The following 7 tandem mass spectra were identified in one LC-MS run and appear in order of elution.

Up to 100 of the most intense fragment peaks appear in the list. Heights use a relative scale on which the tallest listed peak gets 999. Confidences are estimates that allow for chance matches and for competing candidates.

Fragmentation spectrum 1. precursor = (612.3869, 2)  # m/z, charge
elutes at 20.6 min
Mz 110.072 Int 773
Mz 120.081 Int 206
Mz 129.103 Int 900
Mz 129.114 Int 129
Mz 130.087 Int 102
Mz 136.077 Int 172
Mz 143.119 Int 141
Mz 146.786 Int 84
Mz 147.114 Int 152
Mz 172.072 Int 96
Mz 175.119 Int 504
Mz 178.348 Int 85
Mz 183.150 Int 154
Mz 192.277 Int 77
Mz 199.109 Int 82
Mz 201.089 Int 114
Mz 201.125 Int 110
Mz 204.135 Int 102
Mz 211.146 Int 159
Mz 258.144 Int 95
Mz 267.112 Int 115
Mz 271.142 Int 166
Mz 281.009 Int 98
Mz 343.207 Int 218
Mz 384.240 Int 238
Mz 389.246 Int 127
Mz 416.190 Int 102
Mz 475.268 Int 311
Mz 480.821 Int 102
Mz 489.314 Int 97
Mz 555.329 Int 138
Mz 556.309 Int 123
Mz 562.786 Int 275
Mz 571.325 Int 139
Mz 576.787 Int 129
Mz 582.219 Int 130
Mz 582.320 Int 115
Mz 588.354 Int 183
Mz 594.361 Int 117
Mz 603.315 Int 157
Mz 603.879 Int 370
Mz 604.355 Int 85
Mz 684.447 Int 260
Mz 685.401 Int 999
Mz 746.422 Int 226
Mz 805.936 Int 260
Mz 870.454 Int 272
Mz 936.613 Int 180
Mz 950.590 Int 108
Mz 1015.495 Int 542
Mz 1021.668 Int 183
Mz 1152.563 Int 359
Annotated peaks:
mz,ion
175.119,y1
684.447,y6
172.072,b2
271.142,b3
950.590,b9
343.207,y3-H2O
936.613,y8-NH3
603.879,parent-NH3++
129.114,imm. R
Candidate: NGVIRPLLSVR (very high, 98%)
Bond coverage: 5 of 10 | Precursor neutral mass: 1222.759 Da | Residues the ladder does not order: N1-G2, I4-R5, P6-S9

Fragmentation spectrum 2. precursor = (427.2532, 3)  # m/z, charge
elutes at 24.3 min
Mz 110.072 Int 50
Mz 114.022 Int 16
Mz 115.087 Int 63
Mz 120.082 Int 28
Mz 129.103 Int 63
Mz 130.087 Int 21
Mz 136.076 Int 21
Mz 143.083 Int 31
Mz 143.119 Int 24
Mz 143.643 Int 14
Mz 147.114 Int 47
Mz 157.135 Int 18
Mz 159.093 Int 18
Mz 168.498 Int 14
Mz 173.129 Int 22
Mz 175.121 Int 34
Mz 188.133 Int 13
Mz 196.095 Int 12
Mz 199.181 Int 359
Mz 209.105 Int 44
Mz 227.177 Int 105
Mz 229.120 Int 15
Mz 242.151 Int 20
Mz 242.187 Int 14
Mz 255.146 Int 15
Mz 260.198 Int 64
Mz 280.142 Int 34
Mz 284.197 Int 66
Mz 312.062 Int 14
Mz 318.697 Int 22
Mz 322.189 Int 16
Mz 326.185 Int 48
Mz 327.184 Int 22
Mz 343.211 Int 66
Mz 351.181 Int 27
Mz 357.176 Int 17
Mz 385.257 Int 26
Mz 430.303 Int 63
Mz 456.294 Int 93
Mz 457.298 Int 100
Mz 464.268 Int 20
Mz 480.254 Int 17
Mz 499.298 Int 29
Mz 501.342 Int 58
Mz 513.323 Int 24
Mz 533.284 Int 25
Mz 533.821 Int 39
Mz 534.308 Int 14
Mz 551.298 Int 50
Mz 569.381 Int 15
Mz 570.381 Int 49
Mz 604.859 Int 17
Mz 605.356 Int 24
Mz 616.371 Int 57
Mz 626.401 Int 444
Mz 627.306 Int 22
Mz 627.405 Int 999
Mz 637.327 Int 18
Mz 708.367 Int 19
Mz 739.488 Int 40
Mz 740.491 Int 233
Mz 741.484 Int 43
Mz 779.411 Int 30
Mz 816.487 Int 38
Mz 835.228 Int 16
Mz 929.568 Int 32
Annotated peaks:
mz,ion
147.114,y1
260.198,y2
430.303,y4
501.342,y5
616.371,y6
816.487,y8
929.568,y9
533.821,y10++
604.859,y12++
143.083,b2
351.181,b4
464.268,b5
551.298,b6
779.411,b8
129.103,y1-H2O
130.087,y1-NH3
242.187,y2-H2O
533.284,b6-H2O
115.087,a2
110.072,imm. H
605.356,y12++ isotope
Candidate: AAAHLSLDAGILK (very high, 99%)
Bond coverage: 11 of 12 | Precursor neutral mass: 1278.738 Da | Residues the ladder does not order: G10-I11
Probably co-isolated: ILGIIPAR, 2+, precursor 426.79. Ions: y1 175.121, b2 227.177, b3 284.197, y3 343.211, y4 456.294, y5 569.381, y6 626.401, y7 739.488

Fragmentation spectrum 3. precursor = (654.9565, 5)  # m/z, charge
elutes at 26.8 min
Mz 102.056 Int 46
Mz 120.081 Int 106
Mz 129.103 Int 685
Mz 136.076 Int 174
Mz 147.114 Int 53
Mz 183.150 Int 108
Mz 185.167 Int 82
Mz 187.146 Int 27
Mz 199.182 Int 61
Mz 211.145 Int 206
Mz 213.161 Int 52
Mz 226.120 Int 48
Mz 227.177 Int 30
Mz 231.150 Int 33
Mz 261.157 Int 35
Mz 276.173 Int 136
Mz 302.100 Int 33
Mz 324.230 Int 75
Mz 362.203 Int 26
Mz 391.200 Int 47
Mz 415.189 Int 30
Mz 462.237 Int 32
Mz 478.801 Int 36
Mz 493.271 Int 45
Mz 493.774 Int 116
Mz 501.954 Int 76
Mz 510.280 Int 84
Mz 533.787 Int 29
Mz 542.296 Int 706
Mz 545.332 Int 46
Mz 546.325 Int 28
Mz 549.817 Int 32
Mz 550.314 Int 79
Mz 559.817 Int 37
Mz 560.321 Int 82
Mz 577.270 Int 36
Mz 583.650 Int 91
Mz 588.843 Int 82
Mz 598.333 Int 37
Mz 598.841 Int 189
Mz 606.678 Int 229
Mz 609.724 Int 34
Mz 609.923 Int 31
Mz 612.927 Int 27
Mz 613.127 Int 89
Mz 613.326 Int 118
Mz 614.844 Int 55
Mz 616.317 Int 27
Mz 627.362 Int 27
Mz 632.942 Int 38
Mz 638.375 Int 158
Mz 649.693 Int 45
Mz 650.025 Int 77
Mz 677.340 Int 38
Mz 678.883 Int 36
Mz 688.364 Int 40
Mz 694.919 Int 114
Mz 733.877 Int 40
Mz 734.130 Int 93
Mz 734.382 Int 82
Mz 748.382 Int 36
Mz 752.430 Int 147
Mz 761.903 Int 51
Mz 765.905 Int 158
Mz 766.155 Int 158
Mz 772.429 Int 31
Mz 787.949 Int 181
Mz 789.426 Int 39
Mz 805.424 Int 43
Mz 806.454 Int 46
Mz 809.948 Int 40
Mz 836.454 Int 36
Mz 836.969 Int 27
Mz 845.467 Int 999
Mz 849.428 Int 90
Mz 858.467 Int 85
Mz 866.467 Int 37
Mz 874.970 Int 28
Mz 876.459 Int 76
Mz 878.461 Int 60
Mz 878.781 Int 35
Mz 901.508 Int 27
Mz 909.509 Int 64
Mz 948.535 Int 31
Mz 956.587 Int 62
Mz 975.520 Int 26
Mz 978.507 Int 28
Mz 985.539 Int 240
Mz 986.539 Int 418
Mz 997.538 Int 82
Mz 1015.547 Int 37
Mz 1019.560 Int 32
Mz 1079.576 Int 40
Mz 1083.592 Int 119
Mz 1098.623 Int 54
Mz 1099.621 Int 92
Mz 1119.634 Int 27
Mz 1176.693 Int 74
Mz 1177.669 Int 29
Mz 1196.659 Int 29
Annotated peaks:
mz,ion
147.114,y1
545.332,y5
901.508,y8
1015.547,y9
878.461,y25+++
849.428,b9
1019.560,b11
510.280,b11++
559.817,b12++
997.538,b20++
129.103,y1-H2O
734.382,b8-H2O
102.056,imm. E
136.076,imm. Y
Candidate: ALKMHGGGPAVVPGRPIPEEYVNENLGLVEK (high, 90%)
Bond coverage: 9 of 30 | Precursor neutral mass: 3269.746 Da | Residues the ladder does not order: A1-G6, G7-P9, A10-V11, P13-E20, Y21-V22, E24-L26, G27-E30
Probably co-isolated: LPLPDNIALTNK, 2+, precursor 654.89. Ions: b2 211.145, y2 261.157, b3 324.230, y3 362.203, y5 546.325, y9 985.539, y10 1098.623

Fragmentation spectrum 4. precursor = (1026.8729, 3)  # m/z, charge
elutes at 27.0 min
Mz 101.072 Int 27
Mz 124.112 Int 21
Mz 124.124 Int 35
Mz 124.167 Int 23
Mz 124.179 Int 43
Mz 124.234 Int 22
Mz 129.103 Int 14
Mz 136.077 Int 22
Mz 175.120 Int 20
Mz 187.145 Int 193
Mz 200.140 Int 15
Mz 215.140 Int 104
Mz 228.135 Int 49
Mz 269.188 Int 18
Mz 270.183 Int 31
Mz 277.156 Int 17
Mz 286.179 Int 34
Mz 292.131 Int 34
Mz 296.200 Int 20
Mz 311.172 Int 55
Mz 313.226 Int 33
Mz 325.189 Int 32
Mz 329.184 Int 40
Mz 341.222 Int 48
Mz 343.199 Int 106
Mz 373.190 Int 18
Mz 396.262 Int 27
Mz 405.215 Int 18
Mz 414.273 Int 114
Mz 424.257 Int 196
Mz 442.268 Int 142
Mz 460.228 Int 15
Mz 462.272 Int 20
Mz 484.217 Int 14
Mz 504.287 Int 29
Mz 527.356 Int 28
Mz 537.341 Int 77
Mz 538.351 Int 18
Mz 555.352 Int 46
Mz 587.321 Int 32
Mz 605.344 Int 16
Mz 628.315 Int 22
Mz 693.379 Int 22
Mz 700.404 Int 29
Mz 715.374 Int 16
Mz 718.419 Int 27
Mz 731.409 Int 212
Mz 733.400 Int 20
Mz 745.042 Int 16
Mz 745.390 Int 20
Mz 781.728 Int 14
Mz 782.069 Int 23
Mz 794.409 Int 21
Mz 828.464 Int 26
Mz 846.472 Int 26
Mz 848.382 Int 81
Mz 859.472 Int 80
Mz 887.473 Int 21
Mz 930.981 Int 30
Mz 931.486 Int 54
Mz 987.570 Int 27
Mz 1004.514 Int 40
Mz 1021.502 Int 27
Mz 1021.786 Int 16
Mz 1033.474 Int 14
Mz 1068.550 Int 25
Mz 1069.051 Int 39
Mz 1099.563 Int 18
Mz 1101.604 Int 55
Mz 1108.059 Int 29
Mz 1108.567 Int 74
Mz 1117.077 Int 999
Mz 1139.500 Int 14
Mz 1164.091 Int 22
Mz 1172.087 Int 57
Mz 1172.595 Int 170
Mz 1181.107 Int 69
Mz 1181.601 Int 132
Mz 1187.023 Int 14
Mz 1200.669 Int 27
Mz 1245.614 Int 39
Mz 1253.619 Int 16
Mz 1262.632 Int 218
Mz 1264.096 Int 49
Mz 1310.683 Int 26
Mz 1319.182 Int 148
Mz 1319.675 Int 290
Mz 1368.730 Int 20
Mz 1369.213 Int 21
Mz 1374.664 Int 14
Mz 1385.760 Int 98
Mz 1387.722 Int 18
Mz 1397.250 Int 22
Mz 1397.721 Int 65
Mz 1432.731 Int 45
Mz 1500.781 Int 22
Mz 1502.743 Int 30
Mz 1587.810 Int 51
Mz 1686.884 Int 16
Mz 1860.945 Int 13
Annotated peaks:
mz,ion
175.120,y1
462.272,y4
731.409,y7
859.472,y8
987.570,y9
1101.604,y10
1200.669,y11
1385.760,y13
693.379,y13++
1500.781,y14
1587.810,y15
794.409,y15++
1686.884,y16
887.473,y17++
1860.945,y18
930.981,y18++
1004.514,y19++
1068.550,y21++
1117.077,y22++
1181.107,y23++
1262.632,y24++
1319.182,y25++
1432.731,y28++
215.140,b2
286.179,b3
343.199,b4
442.268,b5
555.352,b6
718.419,b7
846.472,b8
1368.730,y13-NH3
1108.059,y22-H2O++
1108.567,y22-NH3++
1172.087,y23-H2O++
1172.595,y23-NH3++
1253.619,y24-H2O++
1310.683,y25-NH3++
325.189,b4-H2O
424.257,b5-H2O
537.341,b6-H2O
700.404,b7-H2O
828.464,b8-H2O
187.145,a2
414.273,a5
527.356,a6
200.140,internal QV-CO
228.135,internal QV
270.183,internal GVI
277.156,internal IY
292.131,internal YQ
341.222,internal IAGV
373.190,internal PGAF
405.215,internal IYQ
504.287,internal VIYQ
101.072,imm. Q
136.077,imm. Y
931.486,y18++ isotope
1069.051,y21++ isotope
1181.601,y23++ isotope
1319.675,y25++ isotope
Candidate: TIAGVIYQPGAFSSVSDGQVNKQPTASSIR (very high, 99%)
Bond coverage: 22 of 29 | Precursor neutral mass: 3077.597 Da | Residues the ladder does not order: T1-I2, G10-A11, G18-Q19, P24-A26, S27-I29

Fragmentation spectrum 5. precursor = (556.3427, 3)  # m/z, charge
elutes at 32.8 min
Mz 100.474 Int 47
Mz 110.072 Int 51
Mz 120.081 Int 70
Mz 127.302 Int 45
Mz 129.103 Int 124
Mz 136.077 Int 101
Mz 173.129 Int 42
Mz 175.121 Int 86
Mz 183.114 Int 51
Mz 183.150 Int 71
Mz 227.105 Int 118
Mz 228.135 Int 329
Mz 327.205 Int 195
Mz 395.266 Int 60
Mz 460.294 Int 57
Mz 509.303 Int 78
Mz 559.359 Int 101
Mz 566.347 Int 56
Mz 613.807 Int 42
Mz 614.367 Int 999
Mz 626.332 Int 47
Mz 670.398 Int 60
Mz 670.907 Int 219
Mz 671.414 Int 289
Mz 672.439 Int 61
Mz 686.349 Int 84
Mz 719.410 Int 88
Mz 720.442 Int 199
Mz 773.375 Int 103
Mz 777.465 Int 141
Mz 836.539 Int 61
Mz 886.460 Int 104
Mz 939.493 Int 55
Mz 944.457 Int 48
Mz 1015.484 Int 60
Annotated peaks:
mz,ion
175.121,y1
670.398,y5
509.303,y8++
614.367,y10++
670.907,y11++
720.442,y12++
777.465,y13++
228.135,b2
327.205,b3
395.266,internal IAPL
136.077,imm. Y
671.414,y11++ isotope
Candidate: LNVIPLYIAPLRER (very high, 99%)
Bond coverage: 7 of 13 | Precursor neutral mass: 1666.006 Da | Residues the ladder does not order: P5-L6, Y7-A9, P10-E13

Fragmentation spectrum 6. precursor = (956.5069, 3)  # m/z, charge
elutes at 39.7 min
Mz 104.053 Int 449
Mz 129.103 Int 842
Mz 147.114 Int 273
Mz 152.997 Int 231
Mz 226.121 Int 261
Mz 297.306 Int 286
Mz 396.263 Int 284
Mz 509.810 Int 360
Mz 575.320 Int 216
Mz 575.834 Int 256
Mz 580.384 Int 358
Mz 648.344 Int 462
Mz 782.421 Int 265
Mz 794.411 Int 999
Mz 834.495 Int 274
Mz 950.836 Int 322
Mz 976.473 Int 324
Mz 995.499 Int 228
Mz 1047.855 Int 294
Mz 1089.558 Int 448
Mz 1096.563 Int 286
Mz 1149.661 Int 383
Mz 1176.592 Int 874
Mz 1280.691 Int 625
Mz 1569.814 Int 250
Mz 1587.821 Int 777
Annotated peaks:
mz,ion
147.114,y1
648.344,y5
976.473,y8
1089.558,y9
1176.592,y10
1587.821,y15
794.411,y15++
580.384,b6
509.810,b10++
1149.661,b11
575.320,b11++
1280.691,b12
129.103,y1-H2O
1569.814,y15-H2O
995.499,b20-NH3++
950.836,parent-NH3+++
226.121,internal PQ
396.263,internal IKGP
104.053,imm. M
Candidate: AIKGPLPQVNMMPTGGVSLDNVSDWIK (high, 90%)
Bond coverage: 9 of 26 | Precursor neutral mass: 2866.499 Da | Residues the ladder does not order: A1-L6, P7-N10, P13-V17, D20-V22, S23-I26

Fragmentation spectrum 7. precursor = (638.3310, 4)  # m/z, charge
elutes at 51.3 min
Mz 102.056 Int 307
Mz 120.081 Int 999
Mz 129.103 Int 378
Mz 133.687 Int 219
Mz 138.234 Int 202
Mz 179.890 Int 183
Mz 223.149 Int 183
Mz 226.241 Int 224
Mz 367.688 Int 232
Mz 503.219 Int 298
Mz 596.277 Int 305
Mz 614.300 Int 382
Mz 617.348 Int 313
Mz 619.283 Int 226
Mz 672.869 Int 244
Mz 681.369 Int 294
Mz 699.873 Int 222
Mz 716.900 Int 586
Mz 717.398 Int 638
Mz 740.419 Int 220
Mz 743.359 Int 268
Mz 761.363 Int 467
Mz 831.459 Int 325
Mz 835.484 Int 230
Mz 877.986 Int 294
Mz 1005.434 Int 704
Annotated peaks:
mz,ion
617.348,y10++
681.369,y11++
716.900,y12++
614.300,b6
761.363,b7
1005.434,b9
503.219,b9++
129.103,y1-H2O
672.869,y11-NH3++
596.277,b6-H2O
743.359,b7-H2O
102.056,a1
120.081,imm. F
717.398,y12++ isotope
Candidate: EARAEGFEDIAQLFEEVARIEK (high, 90%)
Bond coverage: 6 of 21 | Precursor neutral mass: 2549.295 Da | Residues the ladder does not order: E1-G6, E8-D9, L13-K22

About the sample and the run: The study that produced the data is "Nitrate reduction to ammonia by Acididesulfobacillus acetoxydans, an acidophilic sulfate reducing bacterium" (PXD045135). Sample from Acididesulfobacillus acetoxydans. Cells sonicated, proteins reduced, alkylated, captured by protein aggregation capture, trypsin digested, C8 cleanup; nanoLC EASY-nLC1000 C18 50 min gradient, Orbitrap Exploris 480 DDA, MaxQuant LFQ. Experimental condition: strain: DSM 29876; material: cells; medium: anoxic basal medium with glycerol and yeast extract; time: mid-exponential phase; treatment: nitrate as electron acceptor (20 mM nitrate). enzyme=trypsin. Acquisition details: instrument Orbitrap Exploris 480, fragmentation HCD.